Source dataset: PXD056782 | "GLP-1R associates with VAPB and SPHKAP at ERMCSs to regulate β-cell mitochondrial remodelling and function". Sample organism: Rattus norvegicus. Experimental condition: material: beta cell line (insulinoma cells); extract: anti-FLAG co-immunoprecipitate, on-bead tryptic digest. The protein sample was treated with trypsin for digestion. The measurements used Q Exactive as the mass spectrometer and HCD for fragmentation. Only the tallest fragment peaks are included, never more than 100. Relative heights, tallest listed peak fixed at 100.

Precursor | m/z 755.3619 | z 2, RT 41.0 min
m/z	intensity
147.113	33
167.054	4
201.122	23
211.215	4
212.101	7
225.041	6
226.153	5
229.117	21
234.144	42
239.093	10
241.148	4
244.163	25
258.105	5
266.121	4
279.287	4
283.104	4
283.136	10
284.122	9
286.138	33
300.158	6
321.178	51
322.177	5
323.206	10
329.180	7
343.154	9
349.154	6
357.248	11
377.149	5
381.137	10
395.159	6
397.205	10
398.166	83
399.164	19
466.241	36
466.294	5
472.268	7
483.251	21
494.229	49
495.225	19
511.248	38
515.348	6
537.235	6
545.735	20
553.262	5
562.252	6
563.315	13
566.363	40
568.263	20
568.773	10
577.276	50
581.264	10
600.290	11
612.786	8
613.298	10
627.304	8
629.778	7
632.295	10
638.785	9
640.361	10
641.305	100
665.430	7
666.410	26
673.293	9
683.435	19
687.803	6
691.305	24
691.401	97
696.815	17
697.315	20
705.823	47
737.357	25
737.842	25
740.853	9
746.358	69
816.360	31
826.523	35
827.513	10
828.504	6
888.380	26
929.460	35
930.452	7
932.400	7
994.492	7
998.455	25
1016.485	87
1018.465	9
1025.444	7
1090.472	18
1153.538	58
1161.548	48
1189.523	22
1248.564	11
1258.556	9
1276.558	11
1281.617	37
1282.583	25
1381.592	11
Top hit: VEGAHSLSEASVSSK with a sodium ion in place of a proton (+21.982 Da); the site is not settled (probable, 90%)
Species: Rattus norvegicus
Explained peaks:
- y13 2+, 641.305
- y10, 1016.485
- p-H2O 2+, 746.358
- y11, 1153.538
- y3, 321.178
- y11 2+, 577.276
- b5, 494.229
- a12, 1161.548
- y14 2+, 705.823
- y2, 234.144
- y13, 1281.617
- a5, 466.241
- y9, 929.460
- y1, 147.113
- b3, 286.138
- y8, 816.360
- y10-H2O, 998.455
- a2, 201.122
- b12, 1189.523
- b2, 229.117
- b11 2+, 545.735
- y14-NH3 2+, 697.315
- y11-H2O 2+, 568.263
- b11, 1090.472
- y14-H2O 2+, 696.815
- b13, 1276.558
- y13-H2O 2+, 632.295
- y11-NH3 2+, 568.773
- b6, 581.264
- b13-H2O, 1258.556
- b14-H2O 2+, 673.293
- b13 2+, 638.785
- y12 2+, 612.786
- b9, 932.400
- b13-H2O 2+, 629.778
- EGA internal, 258.105
- GAH internal, 266.121